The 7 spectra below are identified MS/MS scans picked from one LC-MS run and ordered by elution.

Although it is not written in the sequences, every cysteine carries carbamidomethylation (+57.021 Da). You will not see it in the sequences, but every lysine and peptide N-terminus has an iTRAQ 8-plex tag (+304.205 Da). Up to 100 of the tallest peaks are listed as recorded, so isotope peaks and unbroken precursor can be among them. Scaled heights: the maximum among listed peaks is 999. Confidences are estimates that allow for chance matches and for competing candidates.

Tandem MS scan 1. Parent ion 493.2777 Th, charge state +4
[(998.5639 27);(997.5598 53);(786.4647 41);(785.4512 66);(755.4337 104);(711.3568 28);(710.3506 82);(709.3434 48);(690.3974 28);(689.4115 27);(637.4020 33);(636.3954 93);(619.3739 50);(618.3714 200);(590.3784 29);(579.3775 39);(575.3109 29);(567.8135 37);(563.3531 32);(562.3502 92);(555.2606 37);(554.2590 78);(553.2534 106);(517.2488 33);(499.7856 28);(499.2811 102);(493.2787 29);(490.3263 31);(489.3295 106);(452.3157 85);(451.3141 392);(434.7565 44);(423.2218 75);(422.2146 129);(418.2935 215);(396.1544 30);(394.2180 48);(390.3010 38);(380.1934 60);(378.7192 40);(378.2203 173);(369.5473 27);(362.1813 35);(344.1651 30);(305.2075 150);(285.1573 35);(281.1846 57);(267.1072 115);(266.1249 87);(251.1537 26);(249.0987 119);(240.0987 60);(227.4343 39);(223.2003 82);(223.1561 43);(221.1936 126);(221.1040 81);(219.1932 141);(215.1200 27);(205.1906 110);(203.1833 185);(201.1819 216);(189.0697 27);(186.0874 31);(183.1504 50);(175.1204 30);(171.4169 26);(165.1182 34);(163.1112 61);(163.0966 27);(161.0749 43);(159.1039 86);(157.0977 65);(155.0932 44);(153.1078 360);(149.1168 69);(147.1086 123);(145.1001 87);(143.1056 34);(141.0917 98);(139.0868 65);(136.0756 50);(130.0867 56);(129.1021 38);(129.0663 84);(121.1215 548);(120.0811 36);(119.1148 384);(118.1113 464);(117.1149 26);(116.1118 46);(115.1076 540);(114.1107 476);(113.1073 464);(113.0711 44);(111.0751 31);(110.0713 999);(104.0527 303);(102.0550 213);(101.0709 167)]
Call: LAEHIEHEQQK
Reliability: 99%
Close rivals: -
Theoretical neutral mass: 1969.0842 Da; Precursor neutral mass: 1969.082 Da; Residues whose order the peaks leave open: E8-Q9
Peak labels:
mz,ion
101.0709,Imm-Q
102.0550,Imm-E
110.0713,Imm-H
111.0751,Imm-H 13C
113.1073,tag reporter
114.1107,tag reporter
115.1076,tag reporter
116.1118,tag reporter
117.1149,tag reporter
118.1113,tag reporter
119.1148,tag reporter
121.1215,tag reporter
362.1813,internal EHI-H2O
378.2203,b(4)^2+
378.7192,b(4)^2+ 13C
380.1934,internal EHI
390.3010,a(1)
418.2935,b(1)
434.7565,b(5)^2+
451.3141,y(1)
452.3157,y(1) 13C
489.3295,b(2)
493.2787,prec^4+
499.2811,b(6)^2+
499.7856,b(6)^2+ 13C
517.2488,internal HIEH
562.3502,y(2)-NH3
563.3531,y(2)-NH3 13C
567.8135,b(7)^2+
579.3775,y(2)
590.3784,a(3)
618.3714,b(3)
619.3739,b(3) 13C
690.3974,y(3)-NH3
755.4337,b(4)
997.5598,b(6)
998.5639,b(6) 13C

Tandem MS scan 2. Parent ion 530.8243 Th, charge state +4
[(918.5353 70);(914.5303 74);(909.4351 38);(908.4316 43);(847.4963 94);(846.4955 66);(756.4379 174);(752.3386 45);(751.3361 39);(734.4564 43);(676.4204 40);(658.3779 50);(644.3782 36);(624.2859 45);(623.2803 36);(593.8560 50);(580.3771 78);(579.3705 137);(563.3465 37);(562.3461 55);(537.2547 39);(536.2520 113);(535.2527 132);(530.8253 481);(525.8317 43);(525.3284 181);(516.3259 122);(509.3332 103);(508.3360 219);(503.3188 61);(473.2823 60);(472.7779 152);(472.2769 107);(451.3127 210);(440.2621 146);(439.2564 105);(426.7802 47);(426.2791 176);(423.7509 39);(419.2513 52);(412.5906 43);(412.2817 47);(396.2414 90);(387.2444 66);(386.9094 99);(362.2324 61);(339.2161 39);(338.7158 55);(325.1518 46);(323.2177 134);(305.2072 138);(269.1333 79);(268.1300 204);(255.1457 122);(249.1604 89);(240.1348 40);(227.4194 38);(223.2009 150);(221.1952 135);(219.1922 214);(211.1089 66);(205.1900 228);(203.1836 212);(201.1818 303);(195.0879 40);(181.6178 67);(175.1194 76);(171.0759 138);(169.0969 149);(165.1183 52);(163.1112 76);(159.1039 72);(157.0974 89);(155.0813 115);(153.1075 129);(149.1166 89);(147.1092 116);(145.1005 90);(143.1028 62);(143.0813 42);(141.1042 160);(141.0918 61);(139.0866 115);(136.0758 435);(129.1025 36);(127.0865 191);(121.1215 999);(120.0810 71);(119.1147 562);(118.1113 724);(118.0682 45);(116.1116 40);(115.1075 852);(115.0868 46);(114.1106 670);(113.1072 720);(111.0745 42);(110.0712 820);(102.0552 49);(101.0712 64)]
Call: NKPTHEILQK
Reliability: 99%
Close rivals: -
Theoretical neutral mass: 2119.2882 Da; Precursor neutral mass: 2119.268 Da; Residues whose order the peaks leave open: P3-T4
Peak labels:
mz,ion
101.0712,Imm-Q
102.0552,Imm-E
110.0712,Imm-H
111.0745,Imm-H 13C
113.1072,tag reporter
114.1106,tag reporter
115.1075,tag reporter
116.1116,tag reporter
118.1113,tag reporter
119.1147,tag reporter
121.1215,tag reporter
396.2414,b(5)^3+
419.2513,b(1)
426.2791,b(2)^2+
426.7802,b(2)^2+ 13C
439.2564,b(6)^3+
451.3127,y(1)
516.3259,b(4)-H2O^2+
525.3284,b(4)^2+
525.8317,b(4)^2+ 13C
530.8253,prec^4+
562.3461,y(2)-NH3
563.3465,y(2)-NH3 13C
579.3705,y(2)
580.3771,y(2) 13C
593.8560,b(5)^2+
658.3779,b(6)^2+

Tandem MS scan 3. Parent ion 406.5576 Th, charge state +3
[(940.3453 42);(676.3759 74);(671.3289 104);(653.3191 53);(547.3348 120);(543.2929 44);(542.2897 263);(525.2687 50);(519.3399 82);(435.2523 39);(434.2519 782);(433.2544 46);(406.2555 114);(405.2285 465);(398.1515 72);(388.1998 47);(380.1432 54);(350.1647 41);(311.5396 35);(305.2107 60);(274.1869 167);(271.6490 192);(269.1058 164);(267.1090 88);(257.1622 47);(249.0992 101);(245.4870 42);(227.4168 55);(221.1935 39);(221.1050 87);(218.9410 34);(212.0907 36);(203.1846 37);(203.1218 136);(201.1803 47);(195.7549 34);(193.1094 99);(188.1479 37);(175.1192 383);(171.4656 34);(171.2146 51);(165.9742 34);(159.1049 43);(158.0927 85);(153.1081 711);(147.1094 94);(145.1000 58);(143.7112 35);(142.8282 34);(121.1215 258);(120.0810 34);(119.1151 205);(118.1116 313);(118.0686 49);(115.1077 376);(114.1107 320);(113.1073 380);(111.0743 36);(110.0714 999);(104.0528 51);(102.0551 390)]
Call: ELEHMVR
Reliability: 95%
Close rivals: -
Theoretical neutral mass: 1216.6541 Da; Precursor neutral mass: 1216.651 Da; Residues whose order the peaks leave open: H4-M5
Peak labels:
mz,ion
102.0551,Imm-E
104.0528,Imm-M
110.0714,Imm-H
111.0743,Imm-H 13C
113.1073,tag reporter
114.1107,tag reporter
115.1077,tag reporter
118.1116,tag reporter
119.1151,tag reporter
121.1215,tag reporter
158.0927,y(1)-NH3
175.1192,y(1)
249.0992,internal EH-H2O
257.1622,y(2)-NH3
267.1090,internal EH
269.1058,internal HM
271.6490,y(4)^2+
274.1869,y(2)
305.2107,intact tag
388.1998,y(3)-NH3
398.1515,internal EHM
434.2519,b(1)
435.2523,b(1) 13C
519.3399,a(2)
525.2687,y(4)-NH3
542.2897,y(4)
543.2929,y(4) 13C
547.3348,b(2)
653.3191,y(5)-H2O
671.3289,y(5)
676.3759,b(3)

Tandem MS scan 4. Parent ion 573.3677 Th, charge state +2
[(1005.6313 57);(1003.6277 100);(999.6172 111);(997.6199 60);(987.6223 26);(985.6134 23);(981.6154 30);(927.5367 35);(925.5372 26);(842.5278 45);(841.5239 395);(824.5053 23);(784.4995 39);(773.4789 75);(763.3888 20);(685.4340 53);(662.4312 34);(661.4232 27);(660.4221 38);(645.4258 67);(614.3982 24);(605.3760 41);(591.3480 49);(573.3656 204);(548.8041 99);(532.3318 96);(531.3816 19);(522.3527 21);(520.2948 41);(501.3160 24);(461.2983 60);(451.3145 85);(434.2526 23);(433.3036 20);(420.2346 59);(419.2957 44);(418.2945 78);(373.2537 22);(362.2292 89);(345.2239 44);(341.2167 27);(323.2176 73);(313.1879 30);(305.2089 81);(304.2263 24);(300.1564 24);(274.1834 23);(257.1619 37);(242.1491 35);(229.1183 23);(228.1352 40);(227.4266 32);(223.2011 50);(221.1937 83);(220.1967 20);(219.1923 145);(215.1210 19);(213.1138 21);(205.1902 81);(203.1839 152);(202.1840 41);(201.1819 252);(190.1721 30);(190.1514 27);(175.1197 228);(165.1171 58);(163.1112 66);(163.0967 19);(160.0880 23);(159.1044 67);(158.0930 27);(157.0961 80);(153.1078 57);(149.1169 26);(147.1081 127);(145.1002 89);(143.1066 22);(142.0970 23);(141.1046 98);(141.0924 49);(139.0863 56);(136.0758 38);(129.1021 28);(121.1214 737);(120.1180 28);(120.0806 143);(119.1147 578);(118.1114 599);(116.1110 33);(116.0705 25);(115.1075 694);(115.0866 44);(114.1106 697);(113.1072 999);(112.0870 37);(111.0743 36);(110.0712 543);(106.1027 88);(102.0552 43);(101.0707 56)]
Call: GVALQVVR
Reliability: 99%
Close rivals: -
Theoretical neutral mass: 1144.7235 Da; Precursor neutral mass: 1144.721 Da; Residues whose order the peaks leave open: none
Peak labels:
mz,ion
101.0707,Imm-Q
112.0870,Imm-R-NH3
113.1072,tag reporter
114.1106,tag reporter
115.1075,tag reporter
116.1110,tag reporter
118.1114,tag reporter
119.1147,tag reporter
120.1180,tag reporter
121.1214,tag reporter
158.0930,y(1)-NH3
175.1197,y(1)
257.1619,y(2)-NH3
274.1834,y(2)
305.2089,intact tag
362.2292,b(1)
373.2537,y(3)
433.3036,a(2)
461.2983,b(2)
501.3160,y(4)
532.3318,b(3)
573.3656,prec^2+
614.3982,y(5)
645.4258,b(4)
685.4340,y(6)
773.4789,b(5)
784.4995,y(7)

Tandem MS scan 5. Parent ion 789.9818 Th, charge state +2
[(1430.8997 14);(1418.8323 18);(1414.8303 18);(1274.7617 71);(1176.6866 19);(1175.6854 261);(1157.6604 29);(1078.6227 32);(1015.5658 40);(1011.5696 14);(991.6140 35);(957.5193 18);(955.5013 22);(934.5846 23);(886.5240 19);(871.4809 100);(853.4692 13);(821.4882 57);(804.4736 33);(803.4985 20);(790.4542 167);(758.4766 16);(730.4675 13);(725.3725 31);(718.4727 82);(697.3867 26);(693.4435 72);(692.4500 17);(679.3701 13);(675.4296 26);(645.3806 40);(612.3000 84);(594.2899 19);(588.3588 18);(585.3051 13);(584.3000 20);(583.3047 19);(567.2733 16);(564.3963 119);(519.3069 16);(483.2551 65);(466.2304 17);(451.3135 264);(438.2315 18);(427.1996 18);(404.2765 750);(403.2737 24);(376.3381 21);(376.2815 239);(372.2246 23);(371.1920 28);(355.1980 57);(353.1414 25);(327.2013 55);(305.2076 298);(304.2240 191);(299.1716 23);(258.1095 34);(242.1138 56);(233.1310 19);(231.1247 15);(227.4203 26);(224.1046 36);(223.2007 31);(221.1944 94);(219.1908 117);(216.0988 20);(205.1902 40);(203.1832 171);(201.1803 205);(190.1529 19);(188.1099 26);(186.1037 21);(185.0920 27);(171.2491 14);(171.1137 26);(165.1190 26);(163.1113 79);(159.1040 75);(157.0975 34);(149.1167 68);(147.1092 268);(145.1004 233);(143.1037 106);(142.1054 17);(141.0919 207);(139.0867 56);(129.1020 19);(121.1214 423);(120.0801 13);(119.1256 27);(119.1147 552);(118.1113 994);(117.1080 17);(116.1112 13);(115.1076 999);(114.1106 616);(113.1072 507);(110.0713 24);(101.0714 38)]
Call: VPSGLQELK
Reliability: 99%
Close rivals: -
Theoretical neutral mass: 1577.9602 Da; Precursor neutral mass: 1577.949 Da; Residues whose order the peaks leave open: none
Peak labels:
mz,ion
101.0714,Imm-Q
113.1072,tag reporter
114.1106,tag reporter
115.1076,tag reporter
116.1112,tag reporter
117.1080,tag reporter
118.1113,tag reporter
119.1147,tag reporter
121.1214,tag reporter
242.1138,internal PSG
305.2076,intact tag
371.1920,internal LQE
376.2815,a(1)
404.2765,b(1)
451.3135,y(1)
483.2551,internal PSGLQ
564.3963,y(2)
588.3588,b(3)
645.3806,b(4)
675.4296,y(3)-H2O
693.4435,y(3)
730.4675,a(5)
758.4766,b(5)
803.4985,y(4)-H2O
804.4736,y(4)-NH3
821.4882,y(4)
886.5240,b(6)
934.5846,y(5)
991.6140,y(6)
1015.5658,b(7)
1078.6227,y(7)
1157.6604,y(8)-H2O
1175.6854,y(8)
1176.6866,y(8) 13C

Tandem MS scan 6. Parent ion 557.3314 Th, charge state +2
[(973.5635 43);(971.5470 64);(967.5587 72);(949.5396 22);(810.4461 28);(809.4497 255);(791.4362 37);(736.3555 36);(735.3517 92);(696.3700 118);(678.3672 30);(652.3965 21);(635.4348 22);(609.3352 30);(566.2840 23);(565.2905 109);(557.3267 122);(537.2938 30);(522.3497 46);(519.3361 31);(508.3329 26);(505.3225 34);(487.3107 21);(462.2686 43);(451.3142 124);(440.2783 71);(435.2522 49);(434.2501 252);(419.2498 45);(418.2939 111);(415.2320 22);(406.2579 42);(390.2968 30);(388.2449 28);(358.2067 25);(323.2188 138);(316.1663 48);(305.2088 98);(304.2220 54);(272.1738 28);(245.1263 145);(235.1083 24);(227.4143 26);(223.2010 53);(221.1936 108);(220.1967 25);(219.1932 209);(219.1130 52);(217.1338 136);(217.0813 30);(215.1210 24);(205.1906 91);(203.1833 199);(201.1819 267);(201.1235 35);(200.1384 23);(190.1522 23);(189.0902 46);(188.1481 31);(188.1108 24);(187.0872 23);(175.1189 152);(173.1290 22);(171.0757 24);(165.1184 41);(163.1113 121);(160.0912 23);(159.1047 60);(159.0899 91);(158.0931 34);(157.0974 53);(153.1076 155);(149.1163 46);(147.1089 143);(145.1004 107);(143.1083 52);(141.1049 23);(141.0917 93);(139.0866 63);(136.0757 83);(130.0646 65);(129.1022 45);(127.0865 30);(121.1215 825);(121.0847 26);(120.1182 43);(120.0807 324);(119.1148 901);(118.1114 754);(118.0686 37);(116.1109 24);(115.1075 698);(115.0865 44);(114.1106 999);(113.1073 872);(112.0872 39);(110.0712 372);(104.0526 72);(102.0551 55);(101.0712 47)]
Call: LSFSLSR
Reliability: 90%
Close rivals: -
Theoretical neutral mass: 1112.6497 Da; Precursor neutral mass: 1112.648 Da; Residues whose order the peaks leave open: S4-S6
Peak labels:
mz,ion
112.0872,Imm-R-NH3
113.1073,tag reporter
114.1106,tag reporter
115.1075,tag reporter
116.1109,tag reporter
118.1114,tag reporter
119.1148,tag reporter
120.1182,tag reporter
121.1215,tag reporter
158.0931,y(1)-NH3
175.1189,y(1)
245.1263,y(2)-NH3
358.2067,y(3)-NH3
390.2968,a(1)
418.2939,b(1)
462.2686,y(4)
487.3107,b(2)-H2O
505.3225,b(2)
609.3352,y(5)
652.3965,b(3)
678.3672,y(6)-H2O
696.3700,y(6)

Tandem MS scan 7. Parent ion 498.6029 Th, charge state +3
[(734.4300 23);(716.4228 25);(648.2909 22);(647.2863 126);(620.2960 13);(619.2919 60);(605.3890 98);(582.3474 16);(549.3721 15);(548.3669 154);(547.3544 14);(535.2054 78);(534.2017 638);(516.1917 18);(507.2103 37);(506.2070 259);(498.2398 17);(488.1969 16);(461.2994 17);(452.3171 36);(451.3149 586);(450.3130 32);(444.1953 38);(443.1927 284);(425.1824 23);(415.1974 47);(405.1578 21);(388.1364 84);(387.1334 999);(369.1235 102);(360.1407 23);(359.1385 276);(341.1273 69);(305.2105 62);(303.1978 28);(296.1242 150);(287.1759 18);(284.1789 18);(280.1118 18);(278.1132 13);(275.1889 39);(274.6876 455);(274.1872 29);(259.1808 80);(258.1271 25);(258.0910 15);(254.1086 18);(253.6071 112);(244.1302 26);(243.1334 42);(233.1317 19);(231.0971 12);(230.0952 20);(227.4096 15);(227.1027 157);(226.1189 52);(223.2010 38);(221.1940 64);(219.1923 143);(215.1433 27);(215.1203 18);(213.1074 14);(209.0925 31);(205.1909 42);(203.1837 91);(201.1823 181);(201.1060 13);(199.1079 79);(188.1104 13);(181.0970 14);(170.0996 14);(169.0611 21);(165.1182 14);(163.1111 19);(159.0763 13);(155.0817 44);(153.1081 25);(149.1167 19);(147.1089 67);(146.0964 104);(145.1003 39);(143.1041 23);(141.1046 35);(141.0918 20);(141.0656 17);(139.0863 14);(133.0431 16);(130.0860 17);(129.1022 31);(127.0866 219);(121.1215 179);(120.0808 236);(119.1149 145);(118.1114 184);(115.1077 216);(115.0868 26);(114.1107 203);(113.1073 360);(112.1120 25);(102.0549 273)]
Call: GEDGPEGPK
Reliability: 90%
Close rivals: -
Theoretical neutral mass: 1492.7983 Da; Precursor neutral mass: 1492.787 Da; Residues whose order the peaks leave open: G1-P5
Peak labels:
mz,ion
102.0549,Imm-E
113.1073,tag reporter
114.1107,tag reporter
115.1077,tag reporter
118.1114,tag reporter
119.1149,tag reporter
121.1215,tag reporter
274.6876,y(2)^2+
275.1889,y(2)^2+ 13C
303.1978,y(3)^2+
305.2105,intact tag
451.3149,y(1)
452.3171,y(1) 13C
548.3669,y(2)
549.3721,y(2) 13C
605.3890,y(3)
716.4228,y(4)-H2O
734.4300,y(4)

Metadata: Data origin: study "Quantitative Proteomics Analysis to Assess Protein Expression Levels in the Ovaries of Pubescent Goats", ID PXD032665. The sample was taken from Capra hircus. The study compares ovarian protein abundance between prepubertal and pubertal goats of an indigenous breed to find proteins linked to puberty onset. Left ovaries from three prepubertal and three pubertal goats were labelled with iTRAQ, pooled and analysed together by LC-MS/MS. Recorded for this sample: strain: Anhui white goat; material: ovary; itraq mix: prepubertal and pubertal ovaries. The digestion used trypsin. These spectra were measured on Q Exactive HF.